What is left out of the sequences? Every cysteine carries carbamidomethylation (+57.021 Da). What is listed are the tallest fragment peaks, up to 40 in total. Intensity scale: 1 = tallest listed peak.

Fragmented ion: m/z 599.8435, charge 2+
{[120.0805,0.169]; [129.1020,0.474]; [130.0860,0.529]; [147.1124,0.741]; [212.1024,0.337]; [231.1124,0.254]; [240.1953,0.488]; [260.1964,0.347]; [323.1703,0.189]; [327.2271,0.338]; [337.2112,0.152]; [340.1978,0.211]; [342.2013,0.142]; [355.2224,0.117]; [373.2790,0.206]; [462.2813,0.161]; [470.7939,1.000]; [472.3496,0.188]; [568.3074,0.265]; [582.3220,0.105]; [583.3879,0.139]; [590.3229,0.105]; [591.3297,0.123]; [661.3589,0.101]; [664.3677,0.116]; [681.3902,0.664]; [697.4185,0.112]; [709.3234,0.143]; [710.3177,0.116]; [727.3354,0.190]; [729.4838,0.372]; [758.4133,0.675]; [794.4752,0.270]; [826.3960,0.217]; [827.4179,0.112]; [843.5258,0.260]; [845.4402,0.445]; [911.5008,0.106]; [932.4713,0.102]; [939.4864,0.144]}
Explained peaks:
- y1, 147.1124
- y2, 260.1964
- y3, 373.2790
- y4, 472.3496
- y6, 729.4838
- y7, 843.5258
- y8 2+, 470.7939
- b6, 727.3354
- b7, 826.3960
- b8, 939.4864
- y1-H2O, 129.1020
- y1-NH3, 130.0860
- y5-H2O, 583.3879
- y8-NH3 2+, 462.2813
- b6-H2O, 709.3234
- b6-NH3, 710.3177
- a2, 231.1124
- a8, 911.5008
- precursor-NH3 2+, 591.3297
- internal-PN, 212.1024
- internal-PNK, 340.1978
- internal-EVL, 342.2013
- internal-PNKEV, 568.3074
- internal-PNKEVL, 681.3902
- immonium F, 120.0805
Peptide: [Gln->pyro-Glu]-QFPNKEVLIK (99%)
PTMs: cyclisation to pyroglutamate on the N-terminus
Molecular formula: C57H91N13O15
Monoisotopic mass: 1197.6758 Da
Matched intensity: 69%
Species: Homo sapiens
Neutral mass: 1197.672 Da
Residues whose order the peaks leave open: Q1-F2, K5-E6

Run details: The sample analysed here came from Homo sapiens. Enzymatic digestion was performed using trypsin. The spectra were recorded with HCD fragmentation.